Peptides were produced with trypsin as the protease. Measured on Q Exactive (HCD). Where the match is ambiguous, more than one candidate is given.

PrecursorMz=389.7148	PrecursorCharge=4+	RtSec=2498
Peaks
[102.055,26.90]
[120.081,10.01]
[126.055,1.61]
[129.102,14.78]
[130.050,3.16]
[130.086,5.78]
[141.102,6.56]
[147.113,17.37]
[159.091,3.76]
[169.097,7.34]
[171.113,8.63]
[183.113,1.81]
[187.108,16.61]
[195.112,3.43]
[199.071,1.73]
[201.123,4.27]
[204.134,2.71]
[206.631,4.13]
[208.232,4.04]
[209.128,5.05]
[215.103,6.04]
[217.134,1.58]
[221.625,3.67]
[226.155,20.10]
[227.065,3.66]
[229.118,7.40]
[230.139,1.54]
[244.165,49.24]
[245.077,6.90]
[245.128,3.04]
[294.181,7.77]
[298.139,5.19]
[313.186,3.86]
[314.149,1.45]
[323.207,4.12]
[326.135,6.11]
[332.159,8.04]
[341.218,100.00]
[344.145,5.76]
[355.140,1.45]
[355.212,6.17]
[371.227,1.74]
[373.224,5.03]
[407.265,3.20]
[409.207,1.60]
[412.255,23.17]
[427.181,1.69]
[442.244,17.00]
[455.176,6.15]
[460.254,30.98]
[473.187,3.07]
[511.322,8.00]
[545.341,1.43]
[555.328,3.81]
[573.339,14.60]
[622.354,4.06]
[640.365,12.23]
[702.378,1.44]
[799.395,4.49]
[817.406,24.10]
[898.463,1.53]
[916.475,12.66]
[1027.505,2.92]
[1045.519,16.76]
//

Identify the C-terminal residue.
That is lysine (K).

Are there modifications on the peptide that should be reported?
No, none to report.

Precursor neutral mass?
With 1.00728 as the proton mass, (m/z − 1.00728) × 4 = 1554.830 Da.

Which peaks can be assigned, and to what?
y_3 = 341.218 | y_2 = 244.165 | b_4 = 460.254 | E immonium = 102.055 | b_7 = 817.406 | y_4 = 412.255 | b_2 = 226.155 | y_1 = 147.113 | b_4-H2O = 442.244 | b_9 = 1045.519 | internal-DV-CO = 187.108 | y_1-H2O = 129.102 | b_5 = 573.339 | b_8 = 916.475 | y_6 = 640.365 | F immonium = 120.081 | y_3(2+) = 171.113 | internal-PFS = 332.159 | y_5 = 511.322 | internal-VE = 229.118 | internal-AP = 169.097 | internal-ED = 245.077 | internal-AP-CO = 141.102 | b_3-H2O = 355.212 | internal-EDV-H2O = 326.135 | internal-DV = 215.103 | y_1-NH3 = 130.086 | internal-EDV = 344.145 | b_2-NH3 = 209.128 | b_3 = 373.224 | b_7-H2O = 799.395 | internal-SI = 201.123 | y_4(2+) = 206.631 | y_3-H2O = 323.207 | y_6-H2O = 622.354 | b_5-H2O = 555.328 | b_4-H2O(2+) = 221.625 | internal-ED-H2O = 227.065 | internal-PP = 195.112 | internal-EDVE = 473.187 | internal-PF = 245.128 | b_9-H2O = 1027.505 | internal-SI-H2O = 183.113 | b_7(2+) = 409.207 | internal-PF-CO = 217.134 | b_8-H2O = 898.463 | internal-PFS-H2O = 314.149 | b_6 = 702.378 | a_5 = 545.341

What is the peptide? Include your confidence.
1. KPFSIEDVEVAPPK, very high, 99%